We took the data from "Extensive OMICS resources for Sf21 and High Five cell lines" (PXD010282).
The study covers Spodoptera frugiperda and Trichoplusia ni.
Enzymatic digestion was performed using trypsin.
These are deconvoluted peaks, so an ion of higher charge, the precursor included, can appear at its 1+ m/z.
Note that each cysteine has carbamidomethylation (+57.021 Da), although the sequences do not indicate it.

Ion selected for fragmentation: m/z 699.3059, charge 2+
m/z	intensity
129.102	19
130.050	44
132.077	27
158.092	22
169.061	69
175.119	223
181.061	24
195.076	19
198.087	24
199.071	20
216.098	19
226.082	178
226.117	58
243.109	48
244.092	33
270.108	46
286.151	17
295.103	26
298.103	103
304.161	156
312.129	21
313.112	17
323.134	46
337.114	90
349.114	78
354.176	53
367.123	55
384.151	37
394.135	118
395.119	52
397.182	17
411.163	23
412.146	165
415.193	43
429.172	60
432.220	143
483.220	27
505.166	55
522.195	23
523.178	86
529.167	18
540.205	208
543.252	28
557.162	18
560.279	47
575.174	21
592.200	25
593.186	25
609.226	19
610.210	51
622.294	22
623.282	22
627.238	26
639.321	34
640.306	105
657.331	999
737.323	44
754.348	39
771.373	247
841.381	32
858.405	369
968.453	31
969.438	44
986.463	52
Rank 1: (pyro)-QGENQSNPQQER (confidence 99%)
Modifications: cyclisation to pyroglutamate on the N-terminus
Chemical formula: C54H84N20O24
Theoretical neutral mass: 1396.5967 Da
Precursor mass error: +0.4 ppm
Observed mass: 1396.597 Da
Order not shown by the fragments: Q1-G2
Explained peaks:
y1-NH3 158.092
b2 169.061
y1 175.119
internal QS-H2O 198.087
internal QS 216.098
internal EN-H2O 226.082
internal PQ 226.117
internal NQ 243.109
internal EN 244.092
a3 270.108
y2-H2O 286.151
b3 298.103
y2 304.161
internal PQQ 354.176
a4 384.151
b4-H2O 394.135
b4-NH3 395.119
b4 412.146
y3-NH3 415.193
internal GENQ 429.172
y3 432.220
internal PQQE 483.220
b5-H2O 522.195
b5-NH3 523.178
b5 540.205
y4-NH3 543.252
y4 560.279
b6-H2O 609.226
b6-NH3 610.210
b6 627.238
y5-H2O 639.321
y5-NH3 640.306
y5 657.331
y6-NH3 754.348
y6 771.373
y7-NH3 841.381
y7 858.405
y8-H2O 968.453
y8-NH3 969.438
y8 986.463